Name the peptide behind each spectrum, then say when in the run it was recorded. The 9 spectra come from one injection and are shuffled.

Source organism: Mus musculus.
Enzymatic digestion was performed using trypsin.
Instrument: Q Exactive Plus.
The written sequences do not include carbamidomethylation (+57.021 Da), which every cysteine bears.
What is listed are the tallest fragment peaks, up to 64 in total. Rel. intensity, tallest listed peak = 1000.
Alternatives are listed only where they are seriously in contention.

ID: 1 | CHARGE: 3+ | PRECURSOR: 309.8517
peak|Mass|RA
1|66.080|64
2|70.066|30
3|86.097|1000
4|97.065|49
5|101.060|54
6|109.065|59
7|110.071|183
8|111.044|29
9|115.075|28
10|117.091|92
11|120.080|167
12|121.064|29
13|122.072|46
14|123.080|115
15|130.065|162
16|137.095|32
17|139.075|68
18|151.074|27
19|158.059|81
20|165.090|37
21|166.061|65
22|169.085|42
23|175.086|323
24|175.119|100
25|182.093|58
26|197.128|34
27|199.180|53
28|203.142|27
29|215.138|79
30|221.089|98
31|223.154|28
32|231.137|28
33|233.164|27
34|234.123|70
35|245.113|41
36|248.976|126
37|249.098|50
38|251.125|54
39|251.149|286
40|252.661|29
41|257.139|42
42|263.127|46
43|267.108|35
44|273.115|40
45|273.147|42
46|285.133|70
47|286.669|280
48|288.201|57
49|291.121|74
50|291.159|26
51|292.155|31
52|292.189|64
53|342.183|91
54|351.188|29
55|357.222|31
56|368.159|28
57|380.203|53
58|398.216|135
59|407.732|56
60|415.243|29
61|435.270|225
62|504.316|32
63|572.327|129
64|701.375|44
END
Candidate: LLEHFLR
How sure: almost certain
Marked peaks:
175.119,y1 +R
288.201,y2 +L
435.270,y3 +F
572.327,y4 +H
286.669,y4++
701.375,y5 +E
351.188,y5++
407.732,y6++ +L
342.183,y5-H2O++
199.180,a2
249.098,int EH-H2O
257.139,int HF-CO
267.108,int EH
285.133,int HF
398.216,int HFL
86.097,imm. L/I
110.071,imm. H
120.080,imm. F
RT (min): 83.0

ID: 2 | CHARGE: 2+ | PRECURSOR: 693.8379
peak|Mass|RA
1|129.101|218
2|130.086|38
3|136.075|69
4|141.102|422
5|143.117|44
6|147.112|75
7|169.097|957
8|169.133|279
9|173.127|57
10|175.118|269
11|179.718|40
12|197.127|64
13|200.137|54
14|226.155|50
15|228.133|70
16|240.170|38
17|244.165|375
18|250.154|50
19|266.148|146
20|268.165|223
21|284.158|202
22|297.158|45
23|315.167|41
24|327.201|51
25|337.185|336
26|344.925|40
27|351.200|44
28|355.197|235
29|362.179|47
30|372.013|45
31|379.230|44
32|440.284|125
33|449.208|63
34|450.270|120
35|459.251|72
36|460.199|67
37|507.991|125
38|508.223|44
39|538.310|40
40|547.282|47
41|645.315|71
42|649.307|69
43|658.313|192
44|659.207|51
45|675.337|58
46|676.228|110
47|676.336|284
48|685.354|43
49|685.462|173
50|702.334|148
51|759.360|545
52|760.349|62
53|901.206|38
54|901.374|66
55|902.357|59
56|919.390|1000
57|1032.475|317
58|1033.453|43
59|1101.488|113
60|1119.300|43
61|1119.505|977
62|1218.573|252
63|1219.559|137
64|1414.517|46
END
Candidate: APVSICGGGENTPK
How sure: almost certain
Marked peaks:
147.112,y1 +K
244.165,y2 +P
459.251,y4 +NT
645.315,y6 +GE
702.334,y7 +G
759.360,y8 +G
919.390,y9 +C
460.199,y9++
1032.475,y10 +I
1119.505,y11 +S
1218.573,y12 +V
658.313,y13++ +P
169.097,b2 +AP
268.165,b3 +V
355.197,b4 +S
129.101,y1-H2O
130.086,y1-NH3
226.155,y2-H2O
327.201,y3-H2O
901.374,y9-H2O
902.357,y9-NH3
508.223,y10-NH3++
1101.488,y11-H2O
649.307,y13-H2O++
250.154,b3-H2O
337.185,b4-H2O
450.270,b5-H2O
141.102,a2
240.170,a3
169.133,int PV-CO
197.127,int PV
266.148,int PVS-H2O
284.158,int PVS
RT (min): 47.7

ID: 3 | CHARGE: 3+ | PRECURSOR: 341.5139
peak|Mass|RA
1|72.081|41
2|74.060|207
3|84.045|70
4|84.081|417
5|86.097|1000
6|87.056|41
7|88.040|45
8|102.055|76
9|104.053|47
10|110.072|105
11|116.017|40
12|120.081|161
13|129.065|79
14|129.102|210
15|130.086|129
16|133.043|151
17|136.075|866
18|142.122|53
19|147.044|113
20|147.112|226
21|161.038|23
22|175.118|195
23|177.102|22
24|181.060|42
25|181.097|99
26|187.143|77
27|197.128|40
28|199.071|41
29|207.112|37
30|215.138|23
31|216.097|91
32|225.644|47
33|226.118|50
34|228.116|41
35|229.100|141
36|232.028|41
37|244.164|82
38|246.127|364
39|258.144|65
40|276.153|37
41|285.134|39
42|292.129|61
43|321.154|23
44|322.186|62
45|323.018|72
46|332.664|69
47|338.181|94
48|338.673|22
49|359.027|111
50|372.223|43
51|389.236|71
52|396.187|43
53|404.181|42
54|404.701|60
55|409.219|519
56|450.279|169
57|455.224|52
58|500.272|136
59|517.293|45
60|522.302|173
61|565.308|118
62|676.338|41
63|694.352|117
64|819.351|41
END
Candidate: LTNEDFRK
How sure: almost certain
Marked peaks:
147.112,y1 +K
74.060,y1++
450.279,y3 +FR
225.644,y3++
565.308,y4 +D
694.352,y5 +E
404.701,y6++ +N
455.224,y7++ +T
215.138,b2 +LT
129.102,y1-H2O
130.086,y1-NH3
676.338,y5-H2O
338.673,y5-H2O++
396.187,y6-NH3++
197.128,b2-H2O
187.143,a2
84.045,imm. E-H2O
84.081,imm. K-NH3
86.097,imm. L/I
87.056,imm. N
88.040,imm. D
102.055,imm. E
120.081,imm. F
RT (min): 31.2

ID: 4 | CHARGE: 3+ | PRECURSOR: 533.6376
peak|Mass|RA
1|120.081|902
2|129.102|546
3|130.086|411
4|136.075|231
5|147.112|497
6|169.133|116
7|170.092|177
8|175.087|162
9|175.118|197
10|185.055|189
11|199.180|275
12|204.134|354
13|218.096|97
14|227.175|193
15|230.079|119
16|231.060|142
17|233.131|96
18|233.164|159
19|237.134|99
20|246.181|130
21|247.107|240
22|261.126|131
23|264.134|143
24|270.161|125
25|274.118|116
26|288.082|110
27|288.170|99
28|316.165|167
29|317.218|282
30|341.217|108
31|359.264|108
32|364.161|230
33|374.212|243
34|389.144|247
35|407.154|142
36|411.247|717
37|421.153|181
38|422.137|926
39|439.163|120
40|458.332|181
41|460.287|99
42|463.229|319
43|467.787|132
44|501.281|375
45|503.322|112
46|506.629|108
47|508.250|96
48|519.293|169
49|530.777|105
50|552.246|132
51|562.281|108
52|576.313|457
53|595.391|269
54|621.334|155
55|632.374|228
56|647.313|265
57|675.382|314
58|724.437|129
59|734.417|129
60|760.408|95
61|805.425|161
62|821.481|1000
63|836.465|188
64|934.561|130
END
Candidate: QYM(+15.99)LLLPEHVLVK
How sure: almost certain
Marked peaks:
147.112,y1 +K
246.181,y2 +V
359.264,y3 +L
458.332,y4 +V
595.391,y5 +H
724.437,y6 +E
821.481,y7 +P
411.247,y7++
934.561,y8 +L
467.787,y8++
439.163,b3 +QYM(+15.99)
552.246,b4 +L
129.102,y1-H2O
130.086,y1-NH3
274.118,b2-H2O
421.153,b3-H2O
422.137,b3-NH3
647.313,b5-H2O
760.408,b6-H2O
562.281,b9-H2O++
264.134,a2
199.180,int LL-CO
227.175,int LL
233.131,int M(+15.99)L-CO
237.134,int HV
261.126,int M(+15.99)L
364.161,int PEH
374.212,int M(+15.99)LL
463.229,int PEHV
576.313,int PEHVL
675.382,int PEHVLV
136.075,imm. Y
RT (min): 117.8

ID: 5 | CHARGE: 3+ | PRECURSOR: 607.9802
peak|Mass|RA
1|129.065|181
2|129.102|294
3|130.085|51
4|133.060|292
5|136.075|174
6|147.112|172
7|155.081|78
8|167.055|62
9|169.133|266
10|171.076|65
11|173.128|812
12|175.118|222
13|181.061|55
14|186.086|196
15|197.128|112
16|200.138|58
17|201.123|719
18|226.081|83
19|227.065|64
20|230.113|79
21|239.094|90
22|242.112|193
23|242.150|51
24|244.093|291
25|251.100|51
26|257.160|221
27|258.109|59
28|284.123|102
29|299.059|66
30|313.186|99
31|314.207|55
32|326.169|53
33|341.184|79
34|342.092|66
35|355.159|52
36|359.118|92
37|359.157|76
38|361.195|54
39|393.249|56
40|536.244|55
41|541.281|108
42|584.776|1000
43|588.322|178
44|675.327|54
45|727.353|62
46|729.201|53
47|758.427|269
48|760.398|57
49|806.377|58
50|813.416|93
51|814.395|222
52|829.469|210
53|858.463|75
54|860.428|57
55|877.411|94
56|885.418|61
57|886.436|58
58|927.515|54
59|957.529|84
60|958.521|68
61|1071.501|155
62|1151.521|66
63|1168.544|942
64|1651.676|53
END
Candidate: SLLSGPVPGEASWTHQR
How sure: almost certain
Marked peaks:
175.118,y1 +R
541.281,y4 +THQ
727.353,y5 +W
814.395,y6 +S
885.418,y7 +A
1071.501,y9 +GE
536.244,y9++
1168.544,y10 +P
584.776,y10++
201.123,b2 +SL
314.207,b3 +L
1151.521,y10-NH3
173.128,a2
155.081,int GP
169.133,int PV-CO
197.128,int PV
242.112,int SGP
258.109,int GEA
284.123,int PGE
355.159,int PGEA
RT (min): 98.6

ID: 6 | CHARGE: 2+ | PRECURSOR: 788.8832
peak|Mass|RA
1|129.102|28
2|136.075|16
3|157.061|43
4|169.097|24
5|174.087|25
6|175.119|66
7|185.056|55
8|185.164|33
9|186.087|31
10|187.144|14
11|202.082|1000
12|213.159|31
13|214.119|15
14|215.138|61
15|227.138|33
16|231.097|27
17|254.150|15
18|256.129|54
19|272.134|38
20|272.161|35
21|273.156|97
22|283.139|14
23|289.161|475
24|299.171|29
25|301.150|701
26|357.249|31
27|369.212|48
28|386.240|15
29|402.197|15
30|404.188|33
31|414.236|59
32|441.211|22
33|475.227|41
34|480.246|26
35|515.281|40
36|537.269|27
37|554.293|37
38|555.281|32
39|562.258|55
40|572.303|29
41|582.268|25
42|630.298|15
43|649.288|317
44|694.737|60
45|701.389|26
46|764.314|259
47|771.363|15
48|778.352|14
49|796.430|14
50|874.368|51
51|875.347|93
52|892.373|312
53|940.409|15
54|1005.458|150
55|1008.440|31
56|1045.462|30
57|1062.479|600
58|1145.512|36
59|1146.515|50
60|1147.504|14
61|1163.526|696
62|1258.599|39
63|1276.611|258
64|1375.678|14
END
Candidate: SNVLTGLQDSSADNR
How sure: almost certain
Marked peaks:
175.119,y1 +R
289.161,y2 +N
404.188,y3 +D
475.227,y4 +A
562.258,y5 +S
649.288,y6 +S
764.314,y7 +D
892.373,y8 +Q
1005.458,y9 +L
1062.479,y10 +G
1163.526,y11 +T
582.268,y11++
1276.611,y12 +L
1375.678,y13 +V
202.082,b2 +SN
301.150,b3 +V
414.236,b4 +L
515.281,b5 +T
572.303,b6 +G
272.134,y2-NH3
874.368,y8-H2O
875.347,y8-NH3
1045.462,y10-NH3
1145.512,y11-H2O
1258.599,y12-H2O
630.298,y12-NH3++
185.056,b2-NH3
283.139,b3-H2O
554.293,b6-H2O
555.281,b6-NH3
174.087,a2
273.156,a3
386.240,a4
185.164,int VL-CO
187.144,int LT-CO
213.159,int VL
214.119,int NV
215.138,int LT
254.150,int LTG-H2O
272.161,int LTG
299.171,int GLQ
1146.515,y11-H2O isotope
RT (min): 70.0

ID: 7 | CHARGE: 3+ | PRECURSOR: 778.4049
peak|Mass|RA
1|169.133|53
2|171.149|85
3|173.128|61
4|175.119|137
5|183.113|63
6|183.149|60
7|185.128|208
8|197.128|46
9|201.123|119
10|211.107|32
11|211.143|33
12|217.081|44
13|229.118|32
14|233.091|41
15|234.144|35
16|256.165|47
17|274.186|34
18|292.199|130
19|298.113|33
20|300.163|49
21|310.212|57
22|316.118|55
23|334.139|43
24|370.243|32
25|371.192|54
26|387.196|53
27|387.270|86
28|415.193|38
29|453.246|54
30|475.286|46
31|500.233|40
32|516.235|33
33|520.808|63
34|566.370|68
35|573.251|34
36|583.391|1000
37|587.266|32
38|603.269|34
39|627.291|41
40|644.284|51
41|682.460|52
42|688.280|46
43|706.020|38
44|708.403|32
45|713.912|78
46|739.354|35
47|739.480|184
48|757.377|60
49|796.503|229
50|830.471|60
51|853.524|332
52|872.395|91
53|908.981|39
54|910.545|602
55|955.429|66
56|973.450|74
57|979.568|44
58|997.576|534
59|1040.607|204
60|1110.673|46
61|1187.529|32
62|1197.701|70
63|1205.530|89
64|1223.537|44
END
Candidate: ALADESGLDTYSLSGGGGVPVLVR
How sure: almost certain
Marked peaks:
175.119,y1 +R
274.186,y2 +V
387.270,y3 +L
583.391,y5 +PV
292.199,y5++
682.460,y6 +V
739.480,y7 +G
370.243,y7++
796.503,y8 +G
853.524,y9 +G
910.545,y10 +G
997.576,y11 +S
1197.701,y13 +SL
185.128,b2 +AL
256.165,b3 +A
371.192,b4 +D
500.233,b5 +E
587.266,b6 +S
644.284,b7 +G
757.377,b8 +L
872.395,b9 +D
973.450,b10 +T
1223.537,b12 +YS
566.370,y5-NH3
979.568,y11-H2O
908.981,y19-NH3++
739.354,b8-H2O
955.429,b10-H2O
1205.530,b12-H2O
169.133,int VP-CO
173.128,int SL-CO
183.113,int SL-H2O
197.128,int VP
201.123,int SL
217.081,int ES
229.118,int LD
310.212,int PVL
RT (min): 132.8

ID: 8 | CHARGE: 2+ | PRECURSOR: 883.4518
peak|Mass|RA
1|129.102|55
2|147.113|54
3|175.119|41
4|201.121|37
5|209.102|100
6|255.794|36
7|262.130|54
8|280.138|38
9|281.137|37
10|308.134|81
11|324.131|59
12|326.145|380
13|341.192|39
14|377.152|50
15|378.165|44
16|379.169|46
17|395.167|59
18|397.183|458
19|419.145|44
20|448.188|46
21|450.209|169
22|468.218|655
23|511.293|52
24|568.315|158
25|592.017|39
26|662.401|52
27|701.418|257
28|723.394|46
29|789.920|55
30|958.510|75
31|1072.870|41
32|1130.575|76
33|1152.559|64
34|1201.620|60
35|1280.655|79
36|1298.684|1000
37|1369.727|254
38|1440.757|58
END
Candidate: TSHAAPAATSGFVGAVGHK
How sure: almost certain
Marked peaks:
147.113,y1 +K
341.192,y3 +GH
511.293,y5 +AV
568.315,y6 +G
958.510,y10
1201.620,y13 +AAT
1298.684,y14 +P
1369.727,y15 +A
1440.757,y16 +A
326.145,b3 +TSH
397.183,b4 +A
468.218,b5 +A
129.102,y1-H2O
308.134,b3-H2O
379.169,b4-H2O
450.209,b5-H2O
209.102,int HA
280.138,int HAA
RT (min): 52.9

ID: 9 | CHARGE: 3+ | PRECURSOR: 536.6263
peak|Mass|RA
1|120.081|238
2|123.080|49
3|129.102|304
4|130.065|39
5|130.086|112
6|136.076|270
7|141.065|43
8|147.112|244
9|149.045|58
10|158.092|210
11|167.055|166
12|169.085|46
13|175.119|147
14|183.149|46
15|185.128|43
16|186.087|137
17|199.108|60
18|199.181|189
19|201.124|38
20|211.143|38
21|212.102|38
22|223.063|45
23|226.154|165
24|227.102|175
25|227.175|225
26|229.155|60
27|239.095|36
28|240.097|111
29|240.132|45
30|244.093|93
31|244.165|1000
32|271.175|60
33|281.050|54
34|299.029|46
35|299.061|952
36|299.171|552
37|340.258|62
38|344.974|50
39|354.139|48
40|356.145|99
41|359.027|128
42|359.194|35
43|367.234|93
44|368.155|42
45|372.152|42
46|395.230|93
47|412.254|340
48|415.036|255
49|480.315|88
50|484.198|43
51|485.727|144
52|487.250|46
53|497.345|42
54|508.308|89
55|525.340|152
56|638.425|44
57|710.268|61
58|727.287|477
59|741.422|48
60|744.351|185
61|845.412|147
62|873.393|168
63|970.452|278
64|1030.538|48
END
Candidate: NALLLLPEEQQDPK
How sure: almost certain
Marked peaks:
147.112,y1 +K
244.165,y2 +P
359.194,y3 +D
487.250,y4 +Q
744.351,y6 +EQ
873.393,y7 +E
970.452,y8 +P
485.727,y8++
186.087,b2 +NA
299.171,b3 +L
412.254,b4 +L
525.340,b5 +L
638.425,b6 +L
129.102,y1-H2O
130.086,y1-NH3
226.154,y2-H2O
395.230,b4-NH3
508.308,b5-NH3
158.092,a2
271.175,a3
497.345,a5
183.149,int LP-CO
185.128,int AL
199.108,int PE-CO
199.181,int LL-CO
211.143,int LP
227.102,int PE
227.175,int LL
244.093,int QD
340.258,int LLL
356.145,int PEE
372.152,int QQD
727.287,int PEEQQD
RT (min): 108.3